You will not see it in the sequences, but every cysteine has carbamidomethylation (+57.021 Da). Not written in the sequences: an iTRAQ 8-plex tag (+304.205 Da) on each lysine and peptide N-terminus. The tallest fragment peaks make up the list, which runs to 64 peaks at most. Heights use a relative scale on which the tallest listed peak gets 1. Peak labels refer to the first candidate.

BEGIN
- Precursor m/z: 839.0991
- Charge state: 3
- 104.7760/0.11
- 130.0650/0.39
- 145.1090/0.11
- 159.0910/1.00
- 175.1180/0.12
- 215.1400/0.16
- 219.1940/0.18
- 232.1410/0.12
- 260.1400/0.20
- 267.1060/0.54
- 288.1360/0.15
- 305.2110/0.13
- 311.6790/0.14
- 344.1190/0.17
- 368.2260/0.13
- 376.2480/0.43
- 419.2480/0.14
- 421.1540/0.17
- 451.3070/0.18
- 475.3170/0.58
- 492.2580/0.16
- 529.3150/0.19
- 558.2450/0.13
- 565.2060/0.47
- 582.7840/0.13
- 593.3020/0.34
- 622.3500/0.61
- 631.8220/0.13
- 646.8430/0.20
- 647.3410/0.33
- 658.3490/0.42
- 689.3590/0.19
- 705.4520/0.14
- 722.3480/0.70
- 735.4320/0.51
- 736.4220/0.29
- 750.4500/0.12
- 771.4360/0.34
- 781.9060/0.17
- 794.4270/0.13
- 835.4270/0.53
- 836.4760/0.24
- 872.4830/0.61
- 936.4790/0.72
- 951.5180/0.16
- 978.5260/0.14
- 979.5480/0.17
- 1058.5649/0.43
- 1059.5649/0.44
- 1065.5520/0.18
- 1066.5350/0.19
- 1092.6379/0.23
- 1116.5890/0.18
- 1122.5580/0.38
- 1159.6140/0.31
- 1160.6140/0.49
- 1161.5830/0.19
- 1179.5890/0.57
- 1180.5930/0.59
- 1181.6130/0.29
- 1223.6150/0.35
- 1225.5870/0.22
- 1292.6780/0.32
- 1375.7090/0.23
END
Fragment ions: 175.1180 = y1 +R, 232.1410 = y2 +G, 492.2580 = y4 +LM[Oxidation], 593.3020 = y5 +T, 722.3480 = y6 +E, 835.4270 = y7 +I, 936.4790 = y8 +T, 1122.5580 = y9 +W, 1223.6150 = y10 +T, 376.2480 = b1 +A, 475.3170 = b2 +V, 622.3500 = b3 +M[Oxidation], 735.4320 = b4 +I, 836.4760 = b5 +T, 1065.5520 = b7 +ND, 1179.5890 = b8 +N, 1292.6780 = b9 +I, 658.3490 = y6-CH4SO, 771.4360 = y7-CH4SO, 872.4830 = y8-CH4SO, 1058.5649 = y9-CH4SO, 1159.6140 = y10-CH4SO, 1161.5830 = b8-H2O, 1375.7090 = b10-H2O, 215.1400 = internal IT, 344.1190 = internal NDN, 159.0910 = imm W, 305.2110 = intact tag, 1059.5649 = y9-CH4SO M+1, 1180.5930 = b8 M+1
Peptide: AVM[Oxidation]ITNDNITWTIETLM[Oxidation]GR - secure
Modified residues: oxidation on M3 and oxidation on M17; Formula: C101[13C]7H179N28[15N]O35S2; Explained intensity: 62%; Bond coverage: 16 of 18; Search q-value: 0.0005; Protein match: Long-chain acyl-CoA synthetase 4 (U5TS58); Position in protein: 232-250; Protein's organism: Phaeodactylum tricornutum; Measured neutral mass: 2514.275 Da; Order taken from the database: N6-D7, L16-M17

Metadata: Sample source (organism): Phaeodactylum tricornutum. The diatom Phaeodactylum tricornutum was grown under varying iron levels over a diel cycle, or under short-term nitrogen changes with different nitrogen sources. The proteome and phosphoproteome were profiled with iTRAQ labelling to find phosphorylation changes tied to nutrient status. Conditions of this sample: material: cells. The protease used was trypsin. Instrument used: LTQ Orbitrap Velos.